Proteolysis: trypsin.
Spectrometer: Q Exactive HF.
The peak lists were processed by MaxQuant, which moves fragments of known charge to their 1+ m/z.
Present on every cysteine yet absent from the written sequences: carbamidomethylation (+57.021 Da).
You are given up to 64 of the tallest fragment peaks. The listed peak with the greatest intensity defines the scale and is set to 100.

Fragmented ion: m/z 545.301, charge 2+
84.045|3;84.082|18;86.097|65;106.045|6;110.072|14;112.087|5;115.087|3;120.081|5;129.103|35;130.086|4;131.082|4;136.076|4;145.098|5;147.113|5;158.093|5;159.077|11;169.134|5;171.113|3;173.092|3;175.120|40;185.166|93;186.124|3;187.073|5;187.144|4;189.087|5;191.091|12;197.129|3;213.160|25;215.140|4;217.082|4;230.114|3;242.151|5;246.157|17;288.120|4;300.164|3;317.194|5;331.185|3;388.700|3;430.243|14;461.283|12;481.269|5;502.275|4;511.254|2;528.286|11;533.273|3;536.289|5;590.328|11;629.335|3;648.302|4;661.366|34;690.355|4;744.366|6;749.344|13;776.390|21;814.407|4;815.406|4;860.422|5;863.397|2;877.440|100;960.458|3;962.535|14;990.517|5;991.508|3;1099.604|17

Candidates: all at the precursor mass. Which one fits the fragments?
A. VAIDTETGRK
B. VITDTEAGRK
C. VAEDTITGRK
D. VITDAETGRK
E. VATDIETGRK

D
Matches among the b and y ions: 5 for A, 8 for B, 4 for C, 10 for D and 5 for E.

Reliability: 0.99
Assigned peaks: 84.045 is Imm-E-H2O | 84.082 is Imm-K-NH3 | 86.097 is Imm-L/I | 112.087 is Imm-R-NH3 | 129.103 is y1-H2O+ | 130.086 is y1-NH3+ | 131.082 is TG-CO internal | 147.113 is y1+ | 159.077 is TG internal | 185.166 is a2+ | 187.073 is DA internal | 187.144 is IT-CO internal | 189.087 is TD-CO internal | 197.129 is IT-H2O internal | 213.160 is b2+ | 215.140 is IT internal | 217.082 is TD internal | 288.120 is TDA internal | 331.185 is y6++ | 388.700 is y7++ | 461.283 is y4+ | 536.289 is parent-H2O++ | 590.328 is y5+ | 661.366 is y6+ | 776.390 is y7+ | 860.422 is y8-NH3+ | 877.440 is y8+ | 990.517 is y9+